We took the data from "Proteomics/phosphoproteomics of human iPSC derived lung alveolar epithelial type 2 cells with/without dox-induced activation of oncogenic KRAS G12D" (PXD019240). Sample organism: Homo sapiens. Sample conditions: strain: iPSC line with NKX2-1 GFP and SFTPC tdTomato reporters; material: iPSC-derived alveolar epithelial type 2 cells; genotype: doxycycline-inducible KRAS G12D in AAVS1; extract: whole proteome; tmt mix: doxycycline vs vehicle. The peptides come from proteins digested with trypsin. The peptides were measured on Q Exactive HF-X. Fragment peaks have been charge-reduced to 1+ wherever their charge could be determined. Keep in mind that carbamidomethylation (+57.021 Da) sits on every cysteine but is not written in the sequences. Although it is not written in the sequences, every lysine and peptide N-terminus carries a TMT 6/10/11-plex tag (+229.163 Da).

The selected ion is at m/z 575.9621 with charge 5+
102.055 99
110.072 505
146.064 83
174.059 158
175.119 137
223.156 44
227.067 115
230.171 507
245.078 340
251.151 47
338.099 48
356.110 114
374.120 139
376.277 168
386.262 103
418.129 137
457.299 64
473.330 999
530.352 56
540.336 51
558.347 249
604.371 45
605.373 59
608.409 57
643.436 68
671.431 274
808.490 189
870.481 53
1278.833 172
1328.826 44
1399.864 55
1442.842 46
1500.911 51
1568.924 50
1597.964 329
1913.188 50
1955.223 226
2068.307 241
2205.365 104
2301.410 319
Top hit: GIGTLHLKPTANQKTQLLVR (99%)
Elemental formula: C121[13C]12H230N33[15N]3O33
Precursor mass error: +0.1 ppm
Bond coverage: 10 of 19
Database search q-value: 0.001
From protein: Nuclear pore complex protein Nup50 (NUP50, Q9UKX7)
Position in protein: 377-396
Species: Homo sapiens
Observed mass: 2874.774 Da
Order not fixed by the main ion series: G1-G3, N12-V19
Fragment assignments: {"175.119": "y1", "1328.826": "y9", "1399.864": "y10", "1500.911": "y11", "1597.964": "y12", "1955.223": "y13", "2068.307": "y14", "2205.365": "y15", "457.299": "b3", "558.347": "b4", "671.431": "b5", "808.490": "b6", "1278.833": "b8", "2301.410": "y16-NH3", "540.336": "b4-H2O", "530.352": "a4", "643.436": "a5", "223.156": "internal LH-CO", "251.151": "internal LH", "608.409": "internal HLK", "110.072": "imm. H", "230.171": "tag ion"}